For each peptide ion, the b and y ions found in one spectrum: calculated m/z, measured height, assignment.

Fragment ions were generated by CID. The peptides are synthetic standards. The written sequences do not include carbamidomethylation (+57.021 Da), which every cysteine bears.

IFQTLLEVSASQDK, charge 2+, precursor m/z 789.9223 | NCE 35
BEGIN PEAKS
#1 [261.160,20] "b2"
#2 [262.140,30] "y2"
#3 [389.218,60] "b3"
#4 [390.198,70] "y3"
#5 [477.230,300] "y4"
#6 [490.266,60] "b4"
#7 [548.267,999] "y5"
#8 [603.350,270] "b5"
#9 [635.299,509] "y6"
#10 [659.846,130] "y12^2+"
#11 [716.434,220] "b6"
#12 [733.380,30] "y13^2+"
#13 [734.368,410] "y7"
#14 [845.477,240] "b7"
#15 [863.411,490] "y8"
#16 [944.545,300] "b8"
#17 [976.495,879] "y9"
#18 [1031.577,619] "b9"
#19 [1089.579,120] "y10"
#20 [1102.614,150] "b10"
#21 [1189.646,70] "b11"
#22 [1190.626,210] "y11"
#23 [1317.705,30] "b12"
#24 [1318.685,80] "y12"
#25 [1432.732,30] "b13"
END PEAKS

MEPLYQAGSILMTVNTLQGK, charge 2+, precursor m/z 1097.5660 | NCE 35
BEGIN PEAKS
#1 [332.193,30] "y3"
#2 [358.143,20] "b3"
#3 [445.277,40] "y4"
#4 [471.227,50] "b4"
#5 [546.325,50] "y5"
#6 [552.808,20] "y10^2+"
#7 [609.350,10] "y11^2+"
#8 [634.291,70] "b5"
#9 [652.866,30] "y12^2+"
#10 [660.367,250] "y6"
#11 [681.376,20] "y13^2+"
#12 [716.895,40] "y14^2+"
#13 [759.436,190] "y7"
#14 [762.349,110] "b6"
#15 [780.924,30] "y15^2+"
#16 [833.386,170] "b7"
#17 [860.484,460] "y8"
#18 [890.408,80] "b8"
#19 [967.524,999] "y18^2+"
#20 [977.440,170] "b9"
#21 [991.524,460] "y9"
#22 [1032.046,40] "y19^2+"
#23 [1104.608,240] "y10"
#24 [1203.608,220] "b11"
#25 [1217.692,270] "y11"
#26 [1304.724,170] "y12"
#27 [1334.648,190] "b12"
#28 [1361.746,460] "y13"
#29 [1432.783,400] "y14"
#30 [1435.696,70] "b13"
#31 [1534.764,60] "b14"
#32 [1560.841,230] "y15"
#33 [1648.807,30] "b15"
#34 [1723.905,110] "y16"
#35 [1749.855,30] "b16"
#36 [1862.939,30] "b17"
#37 [1934.042,20] "y18"
#38 [1990.998,60] "b18"
END PEAKS

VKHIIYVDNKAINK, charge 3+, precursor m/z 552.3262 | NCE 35
BEGIN PEAKS
#1 [183.118,10] "b3^2+"
#2 [223.142,20] "y4^2+"
#3 [228.171,70] "b2"
#4 [261.156,10] "y2"
#5 [344.211,90] "y6^2+"
#6 [365.230,20] "b3"
#7 [374.240,10] "y3"
#8 [401.725,20] "y7^2+"
#9 [427.268,20] "b7^2+"
#10 [445.277,40] "y4"
#11 [451.259,20] "y8^2+"
#12 [478.314,30] "b4"
#13 [532.790,60] "y9^2+"
#14 [573.372,10] "y5"
#15 [589.332,40] "y10^2+"
#16 [591.398,20] "b5"
#17 [641.369,20] "b11^2+"
#18 [645.874,110] "y11^2+"
#19 [687.415,20] "y6"
#20 [697.911,30] "b12^2+"
#21 [714.404,999] "y12^2+"
#22 [754.461,30] "b6"
#23 [778.451,30] "y13^2+"
#24 [802.442,30] "y7"
#25 [853.529,20] "b7"
#26 [901.510,20] "y8"
#27 [968.556,40] "b8"
#28 [1064.573,30] "y9"
#29 [1177.658,40] "y10"
END PEAKS

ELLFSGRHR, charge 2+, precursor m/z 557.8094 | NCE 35
BEGIN PEAKS
#1 [175.119,476] "y1"
#2 [243.134,238] "b2"
#3 [306.670,48] "y5^2+"
#4 [312.178,238] "y2"
#5 [356.218,143] "b3"
#6 [380.204,143] "y6^2+"
#7 [436.746,238] "y7^2+"
#8 [468.279,48] "y3"
#9 [470.754,190] "b8^2+"
#10 [493.288,951] "y8^2+"
#11 [503.286,476] "b4"
#12 [525.300,571] "y4"
#13 [590.318,48] "b5"
#14 [612.332,190] "y5"
#15 [759.401,143] "y6"
#16 [803.441,380] "b7"
#17 [872.485,95] "y7"
#18 [940.500,999] "b8"
#19 [985.569,48] "y8"
END PEAKS

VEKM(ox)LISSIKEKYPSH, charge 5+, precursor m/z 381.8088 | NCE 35
BEGIN PEAKS
#1 [156.077,111] "y1"
#2 [170.584,55] "y3^2+"
#3 [229.118,55] "b2"
#4 [243.109,37] "y2"
#5 [252.628,148] "b4^2+"
#6 [309.170,37] "b5^2+"
#7 [316.164,55] "y5^2+"
#8 [334.519,19] "y8^3+"
#9 [340.162,222] "y3"
#10 [357.213,19] "b3"
#11 [365.712,111] "b6^2+"
#12 [392.540,333] "y10^3+"
#13 [409.228,37] "b7^2+"
#14 [425.572,37] "b11^3+"
#15 [430.235,130] "y11^3+"
#16 [444.732,74] "y7^2+"
#17 [452.744,999] "b8^2+"
#18 [468.271,92] "b12^3+"
#19 [501.274,130] "y8^2+"
#20 [503.225,74] "y4"
#21 [504.249,37] "b4"
#22 [516.941,74] "y13^3+"
#23 [522.625,37] "b13^3+"
#24 [544.790,204] "y9^2+"
#25 [588.306,888] "y10^2+"
#26 [617.333,19] "b5"
#27 [644.848,37] "y11^2+"
END PEAKS

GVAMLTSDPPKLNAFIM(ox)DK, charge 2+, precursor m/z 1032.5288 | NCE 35
BEGIN PEAKS
#1 [359.175,20] "b4"
#2 [409.175,40] "y3"
#3 [472.259,60] "b5"
#4 [522.259,20] "y4"
#5 [548.297,20] "y9^2+"
#6 [573.307,80] "b6"
#7 [645.350,70] "y11^2+"
#8 [660.339,30] "b7"
#9 [662.850,10] "b13^2+"
#10 [669.328,30] "y5"
#11 [698.369,20] "b14^2+"
#12 [702.863,20] "y12^2+"
#13 [740.365,50] "y6"
#14 [771.903,20] "b15^2+"
#15 [775.365,260] "b8"
#16 [796.903,50] "y14^2+"
#17 [828.445,40] "b16^2+"
#18 [853.445,20] "y15^2+"
#19 [854.408,50] "y7"
#20 [872.418,20] "b9"
#21 [901.963,30] "b17^2+"
#22 [918.965,40] "y16^2+"
#23 [954.484,60] "y17^2+"
#24 [959.476,70] "b18^2+"
#25 [967.492,120] "y8"
#26 [969.471,50] "b10"
#27 [1095.587,20] "y9"
#28 [1097.566,10] "b11"
#29 [1192.639,40] "y10"
#30 [1210.650,30] "b12"
#31 [1289.692,999] "y11"
#32 [1324.693,30] "b13"
#33 [1395.730,30] "b14"
#34 [1404.719,60] "y12"
#35 [1491.751,40] "y13"
#36 [1542.798,20] "b15"
#37 [1592.799,40] "y14"
#38 [1655.883,50] "b16"
#39 [1705.883,20] "y15"
END PEAKS

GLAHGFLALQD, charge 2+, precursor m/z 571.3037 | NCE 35
BEGIN PEAKS
#1 [242.150,80] "b3"
#2 [262.103,160] "y2"
#3 [375.187,140] "y3"
#4 [379.209,10] "b4"
#5 [384.214,20] "b8^2+"
#6 [440.756,340] "b9^2+"
#7 [446.225,90] "y4"
#8 [486.251,10] "y9^2+"
#9 [504.785,999] "b10^2+"
#10 [559.309,50] "y5"
#11 [583.299,40] "b6"
#12 [696.383,200] "b7"
#13 [767.420,410] "b8"
#14 [880.504,529] "b9"
END PEAKS

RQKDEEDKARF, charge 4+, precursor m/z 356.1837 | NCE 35
BEGIN PEAKS
#1 [166.086,40] "y1"
#2 [174.445,10] "y4^3+"
#3 [197.116,40] "y3^2+"
#4 [207.135,10] "b3^2+"
#5 [255.801,160] "y6^3+"
#6 [261.163,390] "y4^2+"
#7 [262.796,30] "b6^3+"
#8 [264.648,280] "b4^2+"
#9 [285.167,210] "b2"
#10 [301.139,40] "b7^3+"
#11 [318.677,999] "y5^2+"
#12 [322.187,120] "y2"
#13 [329.169,70] "b5^2+"
#14 [337.158,120] "y8^3+"
#15 [343.837,40] "b8^3+"
#16 [367.516,50] "b9^3+"
#17 [379.856,100] "y9^3+"
#18 [383.198,80] "y6^2+"
#19 [393.224,879] "y3"
#20 [413.262,160] "b3"
#21 [419.550,210] "b10^3+"
#22 [422.542,20] "y10^3+"
#23 [447.719,190] "y7^2+"
#24 [451.204,490] "b7^2+"
#25 [505.233,310] "y8^2+"
#26 [515.252,60] "b8^2+"
#27 [521.319,30] "y4"
#28 [528.289,50] "b4"
#29 [569.280,30] "y9^2+"
#30 [636.346,20] "y5"
END PEAKS